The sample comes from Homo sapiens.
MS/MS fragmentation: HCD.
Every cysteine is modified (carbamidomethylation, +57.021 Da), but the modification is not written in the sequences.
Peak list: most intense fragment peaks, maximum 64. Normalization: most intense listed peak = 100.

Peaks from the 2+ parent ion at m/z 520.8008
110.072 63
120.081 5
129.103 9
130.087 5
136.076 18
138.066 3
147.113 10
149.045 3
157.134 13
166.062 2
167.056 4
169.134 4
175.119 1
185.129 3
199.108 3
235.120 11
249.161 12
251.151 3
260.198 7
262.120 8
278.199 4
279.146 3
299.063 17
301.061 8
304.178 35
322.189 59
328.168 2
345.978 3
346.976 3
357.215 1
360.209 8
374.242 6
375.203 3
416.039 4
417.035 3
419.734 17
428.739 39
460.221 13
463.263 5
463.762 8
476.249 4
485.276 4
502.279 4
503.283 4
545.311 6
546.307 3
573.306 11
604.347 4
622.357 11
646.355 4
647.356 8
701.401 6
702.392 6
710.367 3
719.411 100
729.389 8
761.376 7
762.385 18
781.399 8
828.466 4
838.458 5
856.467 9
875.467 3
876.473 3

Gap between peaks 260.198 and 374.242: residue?
The spacing of 114.044 matches asparagine (N), whose residue mass is 114.043.

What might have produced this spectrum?
AIHPTFNLK
Certainty: very strong, 99%

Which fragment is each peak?
110.072 immonium H, 120.081 immonium F, 129.103 y1-H2O, 130.087 y1-NH3, 147.113 y1, 157.134 a2, 185.129 b2, 199.108 internal PT, 235.120 internal HP, 251.151 internal IH, 260.198 y2, 262.120 internal FN, 304.178 b3-H2O, 322.189 b3, 357.215 y3-NH3, 360.209 y6^2, 374.242 y3, 375.203 internal FNL, 419.734 y7-H2O^2, 428.739 y7^2, 460.221 internal PTFN, 476.249 internal TFNL, 485.276 y8^2, 502.279 b5-H2O, 573.306 internal PTFNL, 604.347 y5-H2O, 622.357 y5, 701.401 y6-H2O, 719.411 y6, 781.399 b7, 838.458 y7-H2O, 856.467 y7, 876.473 b8-H2O

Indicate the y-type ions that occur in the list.
y1, y2, y3, y5, y6, y7 and y8.